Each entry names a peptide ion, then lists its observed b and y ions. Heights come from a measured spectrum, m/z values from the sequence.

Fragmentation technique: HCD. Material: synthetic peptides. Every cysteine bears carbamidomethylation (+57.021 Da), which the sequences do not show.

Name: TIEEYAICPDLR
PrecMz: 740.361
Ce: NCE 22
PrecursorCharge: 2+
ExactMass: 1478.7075
mz: [175.1190, 215.1390, 288.2030, 344.1816, 403.2299, 473.2242, 500.2827, 504.2526, 568.7739, 633.2952, 636.2875, 660.3134, 689.8372, 707.3246, 773.3975, 820.4087, 844.4346, 980.4393, 1007.4979, 1136.5405, 1265.5830, 1305.6031]
int: [34, 330, 127, 173, 17, 256, 471, 36, 11, 184, 150, 999, 7, 274, 582, 166, 632, 94, 401, 228, 414, 11]
label: ["y1", "b2", "y2", "b3", "y3", "b4", "y4", "y8^2", "y9^2", "y10^2", "b5", "y5", "y11^2", "b6", "y6", "b7", "y7", "b8", "y8", "y9", "y10", "b11"]

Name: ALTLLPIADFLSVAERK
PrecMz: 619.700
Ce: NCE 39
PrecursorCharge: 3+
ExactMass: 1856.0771
mz: [147.1128, 152.1106, 185.1284, 286.1761, 301.6847, 303.2139, 345.2007, 399.2602, 401.7427, 432.2565, 475.2769, 503.2936, 512.3442, 532.7904, 568.3090, 602.3621, 624.8510, 673.3774, 689.3940, 729.9194, 802.4781, 949.5466, 1064.5735, 1135.6106, 1248.6947, 1345.7474, 1458.8315]
int: [40, 21, 648, 483, 10, 209, 31, 141, 28, 75, 41, 325, 10, 21, 126, 244, 86, 467, 917, 72, 481, 506, 403, 999, 212, 343, 10]
label: ["y1", "y2^2", "b2", "b3", "y5^2", "y2", "y6^2", "b4", "y7^2", "y3", "y8^2", "y4", "b5", "y9^2", "y10^2", "y5", "y11^2", "y12^2", "y6", "y13^2", "y7", "y8", "y9", "y10", "y11", "y12", "y13"]

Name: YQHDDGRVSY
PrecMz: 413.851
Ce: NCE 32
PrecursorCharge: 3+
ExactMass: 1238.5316
mz: [182.0812, 215.0977, 269.1132, 272.6111, 292.1292, 429.1881, 436.6859, 474.7121, 486.2201, 524.2827, 529.7361, 581.3042, 696.3311, 811.3581]
int: [569, 22, 198, 21, 94, 81, 176, 416, 39, 38, 751, 635, 497, 999]
label: ["y1", "b3^2", "y2", "b4^2", "b2", "b3", "b7^2", "y8^2", "b8^2", "y4", "b9^2", "y5", "y6", "y7"]

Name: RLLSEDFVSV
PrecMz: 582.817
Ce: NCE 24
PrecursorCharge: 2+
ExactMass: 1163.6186
mz: [118.0863, 205.1183, 270.1924, 304.1867, 357.6927, 383.2765, 431.2269, 451.2551, 470.3085, 480.7611, 524.2771, 599.3511, 695.3246, 714.3781, 782.3567, 861.4465, 960.5149, 1047.5470]
int: [82, 899, 5, 47, 14, 25, 94, 5, 9, 149, 232, 22, 1, 162, 4, 541, 999, 100]
label: ["y1", "y2", "b2", "y3", "b6^2", "b3", "b7^2", "y4", "b4", "b8^2", "b9^2", "b5", "y6", "b6", "y7", "b7", "b8", "b9"]

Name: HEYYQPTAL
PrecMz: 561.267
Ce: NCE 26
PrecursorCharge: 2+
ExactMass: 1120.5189
mz: [132.1019, 203.1390, 267.1088, 297.1214, 304.1867, 361.1506, 401.2395, 409.6770, 430.1721, 460.2009, 495.7194, 593.2354, 721.2940, 818.3468, 919.3945, 990.4316]
int: [130, 230, 68, 10, 19, 163, 284, 28, 69, 128, 22, 146, 999, 12, 182, 144]
label: ["y1", "y2", "b2", "b4^2", "y3", "b5^2", "y4", "b6^2", "b3", "b7^2", "b8^2", "b4", "b5", "b6", "b7", "b8"]

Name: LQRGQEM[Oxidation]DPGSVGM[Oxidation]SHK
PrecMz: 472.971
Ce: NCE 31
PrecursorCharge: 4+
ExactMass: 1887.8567
mz: [147.1128, 199.6292, 242.1499, 284.1717, 288.1339, 292.1692, 305.8166, 337.6682, 356.6905, 371.2037, 381.1842, 398.2510, 409.6949, 430.2082, 458.2213, 487.7216, 515.7347, 518.2391, 564.7587, 575.2606, 583.3311, 589.2524, 592.5981, 608.2748, 674.3290, 712.3737, 746.3138, 761.3610, 818.3825, 859.4091, 915.4353, 974.4360]
int: [136, 30, 75, 109, 106, 32, 101, 172, 118, 91, 85, 37, 67, 81, 962, 530, 157, 75, 159, 999, 147, 46, 132, 117, 238, 156, 52, 188, 164, 51, 193, 182]
label: ["y1", "b3^2", "b2", "y2", "y5^2", "b5^2", "y9^3", "y6^2", "b6^2", "y3", "y7^2", "b3", "y8^2", "b7^2", "y9^2", "b8^2", "y10^2", "y4", "b10^2", "y5", "b5", "y11^2", "y16^3", "b11^2", "y6", "b6", "y14^2", "y7", "y8", "b7", "y9", "b8"]

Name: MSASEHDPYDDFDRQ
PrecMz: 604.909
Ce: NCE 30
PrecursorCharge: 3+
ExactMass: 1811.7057
mz: [147.0764, 219.0798, 283.1401, 290.1169, 303.1775, 322.1288, 340.6536, 377.1489, 379.6423, 418.2045, 428.1687, 528.2251, 565.2729, 567.2139, 585.7385, 643.2504, 654.2680, 680.2998, 718.7893, 758.2774, 762.3053, 795.3268, 797.8239, 833.8256, 841.3399, 855.3301, 958.3901, 1018.3935, 1055.4429, 1133.4204, 1170.4698, 1248.4474, 1307.5287]
int: [95, 303, 23, 20, 228, 11, 8, 15, 68, 171, 20, 149, 347, 22, 10, 28, 239, 346, 42, 127, 228, 439, 508, 36, 999, 22, 93, 10, 689, 7, 163, 11, 32]
label: ["y1", "b2", "y4^2", "b3", "y2", "b6^2", "y5^2", "b4", "b7^2", "y3", "b8^2", "y8^2", "y4", "b10^2", "y9^2", "b6", "y10^2", "y5", "y11^2", "b7", "y12^2", "y6", "y13^2", "b14^2", "y14^2", "b8", "y7", "b9", "y8", "b10", "y9", "b11", "y10"]

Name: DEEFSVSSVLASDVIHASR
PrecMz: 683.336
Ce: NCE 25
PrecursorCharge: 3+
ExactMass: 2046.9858
mz: [235.6271, 245.0768, 262.1510, 333.1881, 374.1194, 442.7329, 470.2470, 478.2514, 521.1878, 534.7935, 583.3311, 584.3276, 608.2198, 627.8437, 671.3597, 682.3995, 707.2883, 720.8939, 764.4099, 794.3203, 797.4265, 837.9441, 884.4584, 902.4654, 955.4955, 1068.5796, 1167.6481, 1254.6801, 1341.7122]
int: [12, 653, 40, 85, 619, 39, 145, 84, 138, 200, 93, 140, 82, 457, 999, 60, 48, 346, 788, 48, 51, 823, 289, 327, 280, 257, 48, 39, 47]
label: ["y4^2", "b2", "y2", "y3", "b3", "y8^2", "y4", "y9^2", "b4", "y10^2", "y5", "y11^2", "b5", "y12^2", "y13^2", "y6", "b6", "y14^2", "y15^2", "b7", "y7", "y16^2", "y8", "y17^2", "y9", "y10", "y11", "y12", "y13"]

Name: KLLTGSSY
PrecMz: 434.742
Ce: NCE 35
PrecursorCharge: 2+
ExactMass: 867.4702
mz: [182.0812, 242.1863, 269.1132, 355.2704, 356.1452, 413.1667, 456.3181, 513.3395, 514.2144, 600.3715, 627.2985, 687.4036]
int: [999, 47, 387, 118, 17, 8, 48, 54, 21, 95, 4, 98]
label: ["y1", "b2", "y2", "b3", "y3", "y4", "b4", "b5", "y5", "b6", "y6", "b7"]